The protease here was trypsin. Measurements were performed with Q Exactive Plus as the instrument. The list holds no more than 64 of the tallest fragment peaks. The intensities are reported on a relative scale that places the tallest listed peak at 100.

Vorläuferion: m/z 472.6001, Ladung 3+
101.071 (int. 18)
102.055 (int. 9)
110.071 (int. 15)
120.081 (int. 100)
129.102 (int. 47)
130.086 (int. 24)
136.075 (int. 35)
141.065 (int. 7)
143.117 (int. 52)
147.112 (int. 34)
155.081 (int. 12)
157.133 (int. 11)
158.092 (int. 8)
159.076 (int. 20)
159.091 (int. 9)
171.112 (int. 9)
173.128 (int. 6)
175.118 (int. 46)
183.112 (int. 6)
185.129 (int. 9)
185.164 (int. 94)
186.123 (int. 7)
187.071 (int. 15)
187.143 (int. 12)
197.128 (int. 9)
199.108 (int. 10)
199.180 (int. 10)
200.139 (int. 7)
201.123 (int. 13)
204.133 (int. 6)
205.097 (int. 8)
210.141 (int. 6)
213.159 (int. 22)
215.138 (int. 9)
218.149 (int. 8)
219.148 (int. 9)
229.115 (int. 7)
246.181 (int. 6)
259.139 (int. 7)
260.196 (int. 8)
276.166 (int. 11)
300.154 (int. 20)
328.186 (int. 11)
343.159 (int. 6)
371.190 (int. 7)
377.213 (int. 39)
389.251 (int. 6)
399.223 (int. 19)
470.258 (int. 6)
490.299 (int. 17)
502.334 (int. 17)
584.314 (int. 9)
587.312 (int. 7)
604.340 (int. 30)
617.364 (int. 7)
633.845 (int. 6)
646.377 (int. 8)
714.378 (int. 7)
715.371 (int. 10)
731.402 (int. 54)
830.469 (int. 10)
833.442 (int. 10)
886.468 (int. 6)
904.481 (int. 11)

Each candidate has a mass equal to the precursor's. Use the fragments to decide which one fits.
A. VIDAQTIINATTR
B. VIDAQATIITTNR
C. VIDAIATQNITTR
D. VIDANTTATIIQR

C, peptide VIDAIATQNITTR.

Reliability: 99%
Annotated peaks: 101.071 immonium Q | 158.092 y1-NH3 | 175.118 y1 | 185.164 a2 | 213.159 b2 | 259.139 y2-NH3 | 276.166 y2 | 300.154 int IDA | 328.186 b3 | 371.190 int DAIA | 377.213 y3 | 399.223 b4 | 490.299 y4 | 587.312 y5-NH3 | 604.340 y5 | 715.371 y6-NH3 | 833.442 y7 | 886.468 y8-H2O | 904.481 y8